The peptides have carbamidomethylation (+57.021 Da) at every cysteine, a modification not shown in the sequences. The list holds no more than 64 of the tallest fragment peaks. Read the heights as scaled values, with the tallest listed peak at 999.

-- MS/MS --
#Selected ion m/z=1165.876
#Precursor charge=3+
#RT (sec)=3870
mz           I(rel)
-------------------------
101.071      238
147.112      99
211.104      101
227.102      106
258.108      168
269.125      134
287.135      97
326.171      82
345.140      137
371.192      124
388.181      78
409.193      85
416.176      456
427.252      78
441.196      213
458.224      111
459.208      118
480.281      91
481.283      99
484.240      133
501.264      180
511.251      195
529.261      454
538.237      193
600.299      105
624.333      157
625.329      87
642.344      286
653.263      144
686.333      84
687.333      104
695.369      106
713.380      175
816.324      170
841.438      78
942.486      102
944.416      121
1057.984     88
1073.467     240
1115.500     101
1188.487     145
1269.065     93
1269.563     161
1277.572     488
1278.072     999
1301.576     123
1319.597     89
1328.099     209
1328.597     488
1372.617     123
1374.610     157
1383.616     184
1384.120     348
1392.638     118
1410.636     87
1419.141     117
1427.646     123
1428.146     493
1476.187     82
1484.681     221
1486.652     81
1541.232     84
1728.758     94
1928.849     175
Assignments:
m/z 147.112: y1 +K
m/z 409.193: y3 +MM
m/z 538.237: y4 +E
m/z 653.263: y5 +D
m/z 816.324: y6 +Y
m/z 944.416: y7 +K
m/z 1073.467: y8 +E
m/z 1188.487: y9 +D
m/z 1301.576: y10 +L
m/z 1372.617: y11 +A
m/z 1486.652: y12 +N
m/z 1728.758: y14 +NQ
m/z 1277.572: y22²⁺
m/z 1328.099: y23²⁺ +T
m/z 1427.646: y25²⁺ +AQ
m/z 287.135: b3 +ASQ
m/z 416.176: b4 +E
m/z 529.261: b5 +L
m/z 642.344: b6 +L
m/z 713.380: b7 +A
m/z 841.438: b8 +Q
m/z 942.486: b9 +T
m/z 1269.065: y22-NH3²⁺
m/z 1319.597: y23-NH3²⁺
m/z 1383.616: y24-NH3²⁺
m/z 1419.141: y25-NH3²⁺
m/z 269.125: b3-H2O
m/z 511.251: b5-H2O
m/z 624.333: b6-H2O
m/z 695.369: b7-H2O
m/z 388.181: a4
m/z 501.264: a5
m/z 227.102: internal PE
m/z 258.108: internal QE
m/z 326.171: internal PEV
m/z 345.140: internal SQE
m/z 371.192: internal QEL
m/z 427.252: internal ELLA
m/z 441.196: internal PEVD
m/z 458.224: internal SQEL
m/z 101.071: imm(Q)
m/z 1269.563: y22-NH3²⁺ iso1
m/z 1278.072: y22²⁺ iso1
m/z 1328.597: y23²⁺ iso1
m/z 1384.120: y24-NH3²⁺ iso1
Match: ASQELLAQTPEVDSVAQNQNALDEKYDEMMK
Match confidence: very high
Modifications: none | Calculated mass: 3494.6181 Da | Share of listed intensity explained: 77% | Backbone bonds with an ion: 19 of 30 | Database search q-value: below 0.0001 | Precursor neutral mass: 3494.606 Da | Order not shown by the fragments: A1-Q3, P10-Q17, N18-Q19

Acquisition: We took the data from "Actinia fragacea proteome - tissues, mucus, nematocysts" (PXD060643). The analysed material came from Actinia fragacea. Conditions of this sample: material: nematocysts; extract: SDT buffer protein extract, trypsin digest. The protease here was trypsin. The mass spectrometer used for acquisition was Q Exactive HF.